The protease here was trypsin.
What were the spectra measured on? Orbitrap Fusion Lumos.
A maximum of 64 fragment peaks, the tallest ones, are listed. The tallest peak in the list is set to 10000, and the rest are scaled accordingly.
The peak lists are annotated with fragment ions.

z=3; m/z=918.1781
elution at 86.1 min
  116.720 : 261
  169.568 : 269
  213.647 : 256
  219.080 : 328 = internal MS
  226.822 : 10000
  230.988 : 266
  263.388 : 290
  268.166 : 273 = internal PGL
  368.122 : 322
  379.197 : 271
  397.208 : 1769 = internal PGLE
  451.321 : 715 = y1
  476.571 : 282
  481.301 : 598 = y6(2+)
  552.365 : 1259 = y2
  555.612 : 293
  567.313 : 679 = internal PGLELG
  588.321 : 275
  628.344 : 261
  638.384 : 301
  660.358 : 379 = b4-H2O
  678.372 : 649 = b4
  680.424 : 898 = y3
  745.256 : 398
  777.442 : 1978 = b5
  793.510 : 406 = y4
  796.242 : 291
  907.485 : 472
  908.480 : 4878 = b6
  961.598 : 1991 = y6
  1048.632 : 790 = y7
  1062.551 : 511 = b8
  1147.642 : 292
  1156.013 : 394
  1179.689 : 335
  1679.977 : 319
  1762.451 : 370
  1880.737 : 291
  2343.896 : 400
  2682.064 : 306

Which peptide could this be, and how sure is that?
[+304.2071]-NGTTVMPGLELGVMSPALQTK[+304.2071] (near certain, 99%)

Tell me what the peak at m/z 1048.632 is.
mz=1048.632; ion=y7; description=the last 7 residues (SPALQTK), charge 1+

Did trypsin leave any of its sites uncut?
No site was missed.